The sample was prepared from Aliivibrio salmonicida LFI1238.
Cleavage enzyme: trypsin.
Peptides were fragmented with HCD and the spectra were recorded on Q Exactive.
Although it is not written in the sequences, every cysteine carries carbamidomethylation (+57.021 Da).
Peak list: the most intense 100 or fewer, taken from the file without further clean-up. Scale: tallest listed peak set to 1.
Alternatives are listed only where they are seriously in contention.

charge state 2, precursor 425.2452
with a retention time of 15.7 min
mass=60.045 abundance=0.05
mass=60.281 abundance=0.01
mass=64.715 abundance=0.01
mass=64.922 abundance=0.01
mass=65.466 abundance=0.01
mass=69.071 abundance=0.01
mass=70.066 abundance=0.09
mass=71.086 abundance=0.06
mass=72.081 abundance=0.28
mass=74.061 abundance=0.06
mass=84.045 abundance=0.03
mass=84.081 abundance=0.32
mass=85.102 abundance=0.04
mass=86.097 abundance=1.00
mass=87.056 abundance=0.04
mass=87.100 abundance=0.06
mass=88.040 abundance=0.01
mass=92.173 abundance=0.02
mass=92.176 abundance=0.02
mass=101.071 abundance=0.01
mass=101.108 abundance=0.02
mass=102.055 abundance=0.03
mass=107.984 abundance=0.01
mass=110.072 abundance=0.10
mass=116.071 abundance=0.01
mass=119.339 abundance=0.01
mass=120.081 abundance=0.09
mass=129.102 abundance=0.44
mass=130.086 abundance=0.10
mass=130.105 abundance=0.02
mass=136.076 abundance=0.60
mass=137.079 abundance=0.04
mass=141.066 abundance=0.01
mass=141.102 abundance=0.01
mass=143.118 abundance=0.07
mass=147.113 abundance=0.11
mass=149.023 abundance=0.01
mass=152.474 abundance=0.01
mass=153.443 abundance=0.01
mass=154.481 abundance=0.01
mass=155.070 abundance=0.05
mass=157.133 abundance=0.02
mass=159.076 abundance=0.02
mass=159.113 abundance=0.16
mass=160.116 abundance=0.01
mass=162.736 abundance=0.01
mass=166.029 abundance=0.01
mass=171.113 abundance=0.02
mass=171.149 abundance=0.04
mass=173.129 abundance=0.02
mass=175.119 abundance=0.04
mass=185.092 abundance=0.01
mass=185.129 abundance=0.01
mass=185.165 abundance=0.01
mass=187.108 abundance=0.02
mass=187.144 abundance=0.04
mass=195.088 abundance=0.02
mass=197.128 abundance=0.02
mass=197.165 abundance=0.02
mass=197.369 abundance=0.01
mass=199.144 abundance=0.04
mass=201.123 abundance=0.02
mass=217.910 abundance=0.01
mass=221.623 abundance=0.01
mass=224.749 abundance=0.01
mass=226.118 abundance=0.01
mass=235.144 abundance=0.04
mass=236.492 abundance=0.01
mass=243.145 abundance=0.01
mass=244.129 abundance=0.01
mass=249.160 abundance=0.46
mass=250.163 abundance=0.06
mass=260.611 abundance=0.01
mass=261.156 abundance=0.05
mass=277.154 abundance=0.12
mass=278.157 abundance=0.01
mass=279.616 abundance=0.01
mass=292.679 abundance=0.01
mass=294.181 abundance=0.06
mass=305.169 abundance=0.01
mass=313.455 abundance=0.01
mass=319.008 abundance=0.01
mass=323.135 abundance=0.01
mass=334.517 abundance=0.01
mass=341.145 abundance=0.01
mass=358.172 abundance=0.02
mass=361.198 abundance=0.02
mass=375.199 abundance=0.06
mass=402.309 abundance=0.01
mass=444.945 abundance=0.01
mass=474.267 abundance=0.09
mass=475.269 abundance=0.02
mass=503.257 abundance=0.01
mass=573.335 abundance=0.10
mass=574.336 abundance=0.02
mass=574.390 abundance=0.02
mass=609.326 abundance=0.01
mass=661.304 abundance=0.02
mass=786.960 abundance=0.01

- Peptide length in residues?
  It contains 7 residues.

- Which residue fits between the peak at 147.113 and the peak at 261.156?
  The separation is 114.043, consistent with asparagine (N) at residue mass 114.043.

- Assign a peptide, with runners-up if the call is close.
  LYVVNNK [0.99]

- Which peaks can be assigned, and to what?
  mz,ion
72.081,imm V
84.081,imm K-NH3
86.097,imm L/I
87.056,imm N
87.100,imm L/I iso1
101.108,imm K
129.102,y1-H2O
130.086,y1-NH3
130.105,y1-H2O iso1
136.076,imm Y
137.079,imm Y iso1
147.113,y1
171.149,internal VV-CO
199.144,internal VV
243.145,y2-H2O
244.129,y2-NH3
249.160,a2
250.163,a2 iso1
261.156,y2
277.154,b2
278.157,b2 iso1
358.172,y3-NH3
375.199,y3
474.267,y4
475.269,y4 iso1
573.335,y5
574.336,y5 iso1

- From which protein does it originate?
  ATP synthase gamma chain (atpG, B6EHG5), residues 168 to 174.

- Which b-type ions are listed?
  b2.

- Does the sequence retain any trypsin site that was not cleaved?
  The peptide contains none.